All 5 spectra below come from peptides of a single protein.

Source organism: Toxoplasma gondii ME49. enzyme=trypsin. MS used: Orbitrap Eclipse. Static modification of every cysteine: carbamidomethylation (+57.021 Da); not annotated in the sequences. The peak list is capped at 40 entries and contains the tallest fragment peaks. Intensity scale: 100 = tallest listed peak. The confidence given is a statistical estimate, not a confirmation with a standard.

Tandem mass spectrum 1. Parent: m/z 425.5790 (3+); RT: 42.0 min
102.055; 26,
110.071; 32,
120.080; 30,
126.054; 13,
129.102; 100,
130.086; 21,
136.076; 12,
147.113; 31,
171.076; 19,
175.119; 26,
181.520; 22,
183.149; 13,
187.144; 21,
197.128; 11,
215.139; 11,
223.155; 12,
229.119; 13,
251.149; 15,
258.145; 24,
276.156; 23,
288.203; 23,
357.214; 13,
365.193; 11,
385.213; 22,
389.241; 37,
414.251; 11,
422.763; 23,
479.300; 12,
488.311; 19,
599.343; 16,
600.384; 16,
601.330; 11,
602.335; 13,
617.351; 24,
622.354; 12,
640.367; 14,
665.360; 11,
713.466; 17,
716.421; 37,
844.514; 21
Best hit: ESTIKVEVLEK
Conf.: secure, 99%
Fragment annotation: {"y1-H2O": 129.10, "y3": 389.24, "y6": 716.42, "y1": 147.11, "a1": 102.06, "y5": 617.35, "y2-H2O": 258.15, "y7++": 422.76, "y2": 276.16, "b7-H2O++": 385.21, "y1-NH3": 130.09, "internal TI-CO": 187.14, "y7": 844.51, "y4": 488.31, "y5-H2O": 599.34, "b6-H2O": 640.37, "internal KVE": 357.21, "internal VE": 229.12, "y8++": 479.30, "internal TI-H2O": 197.13, "y7-NH3++": 414.25, "internal TI": 215.14}

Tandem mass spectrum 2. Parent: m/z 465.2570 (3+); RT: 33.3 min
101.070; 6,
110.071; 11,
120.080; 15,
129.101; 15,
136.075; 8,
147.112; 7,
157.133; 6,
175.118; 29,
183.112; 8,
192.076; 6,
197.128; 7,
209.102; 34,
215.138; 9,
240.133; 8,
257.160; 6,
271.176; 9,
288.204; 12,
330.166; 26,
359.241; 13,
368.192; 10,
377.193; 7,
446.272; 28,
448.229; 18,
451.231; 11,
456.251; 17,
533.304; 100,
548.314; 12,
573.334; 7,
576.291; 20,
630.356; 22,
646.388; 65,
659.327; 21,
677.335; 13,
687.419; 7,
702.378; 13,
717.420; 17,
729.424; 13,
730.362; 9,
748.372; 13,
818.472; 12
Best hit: AHPAAQTALSSALR
Conf.: secure, 99%
Fragment annotation: {"y5": 533.30, "y6": 646.39, "b2": 209.10, "y1": 175.12, "y4": 446.27, "b7-H2O++": 330.17, "b7-H2O": 659.33, "b6": 576.29, "b5": 448.23, "y7": 717.42, "b7": 677.34, "b8": 748.37, "y3": 359.24, "y8": 818.47, "y2": 288.20, "immonium H": 110.07, "internal PAAQ": 368.19, "y2-NH3": 271.18, "b8-H2O": 730.36, "internal PAA": 240.13, "b4": 377.19, "immonium Q": 101.07}

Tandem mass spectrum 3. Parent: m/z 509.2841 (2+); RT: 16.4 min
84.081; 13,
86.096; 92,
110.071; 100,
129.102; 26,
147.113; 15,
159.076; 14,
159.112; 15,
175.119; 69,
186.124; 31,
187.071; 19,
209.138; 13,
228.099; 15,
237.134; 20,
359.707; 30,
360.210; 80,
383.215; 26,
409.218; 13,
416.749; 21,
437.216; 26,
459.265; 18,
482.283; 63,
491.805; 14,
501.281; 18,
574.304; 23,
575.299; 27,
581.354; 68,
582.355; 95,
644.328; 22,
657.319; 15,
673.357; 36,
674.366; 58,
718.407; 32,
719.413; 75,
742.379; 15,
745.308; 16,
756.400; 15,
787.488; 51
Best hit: DALHVVAHR
Conf.: secure, 99%
Fragment annotation: {"immonium H": 110.07, "immonium L/I": 86.10, "y1": 175.12, "y5": 581.35, "y4": 482.28, "y6": 718.41, "y6++": 359.71, "y3": 383.22, "b4": 437.22, "internal HV": 237.13, "b2": 187.07, "a2": 159.08, "internal HV-CO": 209.14, "a4": 409.22}

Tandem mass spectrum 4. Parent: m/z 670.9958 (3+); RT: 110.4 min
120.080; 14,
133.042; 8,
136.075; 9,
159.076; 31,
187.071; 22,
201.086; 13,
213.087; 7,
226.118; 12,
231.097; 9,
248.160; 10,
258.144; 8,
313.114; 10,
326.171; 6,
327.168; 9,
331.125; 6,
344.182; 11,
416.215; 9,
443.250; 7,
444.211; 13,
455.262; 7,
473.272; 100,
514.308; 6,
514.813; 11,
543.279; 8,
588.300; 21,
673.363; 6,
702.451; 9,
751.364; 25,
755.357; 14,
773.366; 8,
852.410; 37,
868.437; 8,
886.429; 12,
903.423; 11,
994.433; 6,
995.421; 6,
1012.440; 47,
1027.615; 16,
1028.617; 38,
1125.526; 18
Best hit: DASGLVTELLCTYDPQTK
Conf.: secure, 99%
Fragment annotation: {"y4": 473.27, "y8": 1012.44, "y7": 852.41, "a2": 159.08, "y6": 751.36, "b2": 187.07, "y5": 588.30, "y9": 1125.53, "b8-H2O": 755.36, "b5": 444.21, "internal PQ": 226.12, "internal TEL": 344.18, "b4-H2O": 313.11, "y2": 248.16, "a5": 416.22, "internal TE": 231.10, "immonium Y": 136.08, "internal PQT": 327.17, "b8": 773.37, "immonium C(cam)": 133.04, "b9-H2O": 868.44, "internal SGL": 258.14, "b6": 543.28, "internal LVTE": 443.25, "y4-H2O": 455.26, "internal DP": 213.09, "y8-NH3": 995.42, "y8-H2O": 994.43, "internal TEL-H2O": 326.17, "b4": 331.13}

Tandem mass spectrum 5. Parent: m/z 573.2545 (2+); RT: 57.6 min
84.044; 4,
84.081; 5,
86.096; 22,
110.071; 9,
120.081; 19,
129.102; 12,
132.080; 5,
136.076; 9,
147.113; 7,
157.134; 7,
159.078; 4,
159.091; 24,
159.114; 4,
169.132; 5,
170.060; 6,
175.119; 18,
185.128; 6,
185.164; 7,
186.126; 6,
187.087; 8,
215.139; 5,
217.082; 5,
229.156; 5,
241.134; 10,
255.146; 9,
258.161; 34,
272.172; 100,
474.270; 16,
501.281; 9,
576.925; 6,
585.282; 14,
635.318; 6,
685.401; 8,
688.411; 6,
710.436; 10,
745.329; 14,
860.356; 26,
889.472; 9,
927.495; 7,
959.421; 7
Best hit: WVDGWDDPR
Conf.: secure, 99%
Fragment annotation: {"y2": 272.17, "a2": 258.16, "y7": 860.36, "immonium W": 159.09, "y1": 175.12, "y6": 745.33, "y2-NH3": 255.15, "y8": 959.42}

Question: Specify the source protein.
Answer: glutamine--tRNA ligase (TGME49_217460, A0A125YXL3).

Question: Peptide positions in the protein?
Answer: AHPAAQTALSSALR (177-190), WVDGWDDPR (527-535), ESTIKVEVLEK (565-575), DALHVVAHR (579-587), DASGLVTELLCTYDPQTK (671-688).

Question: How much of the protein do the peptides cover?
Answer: Coverage: 61 of 860 residues, 7%.